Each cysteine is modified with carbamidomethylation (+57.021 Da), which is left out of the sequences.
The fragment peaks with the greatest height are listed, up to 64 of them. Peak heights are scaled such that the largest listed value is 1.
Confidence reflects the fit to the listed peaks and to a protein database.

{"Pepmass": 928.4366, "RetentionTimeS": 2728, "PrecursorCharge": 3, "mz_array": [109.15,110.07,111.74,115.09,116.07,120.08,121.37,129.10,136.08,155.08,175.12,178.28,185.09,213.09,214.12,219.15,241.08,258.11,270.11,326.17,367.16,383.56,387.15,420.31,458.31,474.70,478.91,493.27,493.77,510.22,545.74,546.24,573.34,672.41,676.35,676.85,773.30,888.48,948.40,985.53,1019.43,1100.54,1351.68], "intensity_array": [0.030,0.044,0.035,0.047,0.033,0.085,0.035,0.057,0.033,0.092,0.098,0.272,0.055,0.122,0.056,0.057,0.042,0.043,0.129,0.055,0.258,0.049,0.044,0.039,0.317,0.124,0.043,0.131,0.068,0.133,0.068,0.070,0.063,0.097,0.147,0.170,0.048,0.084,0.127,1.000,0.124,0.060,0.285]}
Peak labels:
mz,ion
120.08,immonium F
155.08,PG internal
175.12,y1
185.09,PS internal
213.09,PD internal
214.12,AAA internal
219.15,a2
258.11,EQ internal
270.11,GPD internal
367.16,PGPD internal
387.15,EQE internal
458.31,y4
493.27,y9++
573.34,y5
672.41,y6
676.35,y13++
676.85,y13++ M+1
888.48,y8
948.40,b8
985.53,y9
1019.43,b9
1100.54,y10
1351.68,y13
Matches: {"FVDEQEEAAAAAAEPGPDPSEVDGLLR": "90%"}
Mods: none | Molecular formula: C119H183N31O46 | Theoretical neutral mass: 2782.2933 Da | Mass error: -1.9 ppm | Intensity explained: 73% | Bond coverage: 10 of 26 | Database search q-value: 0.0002 | Source protein: Actin-related protein 2/3 complex subunit 5-like protein (ARPC5L, Q9BPX5) | Organism: Homo sapiens | Precursor neutral mass: 2782.288 Da | Order not shown by the fragments: F1-A8, A10-E14, P15-P17, S20-E21, G24-L26

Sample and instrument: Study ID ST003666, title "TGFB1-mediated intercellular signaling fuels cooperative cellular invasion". This sample is of Homo sapiens origin. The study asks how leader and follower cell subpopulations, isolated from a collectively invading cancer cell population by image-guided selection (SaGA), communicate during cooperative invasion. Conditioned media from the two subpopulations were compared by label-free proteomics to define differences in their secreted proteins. The sample: material: conditioned medium; strain: follower subpopulation. The enzyme used for digestion was trypsin. Peptides were fragmented with HCD and the spectra were recorded on Thermo Orbitrap Fusion Lumos Tribrid.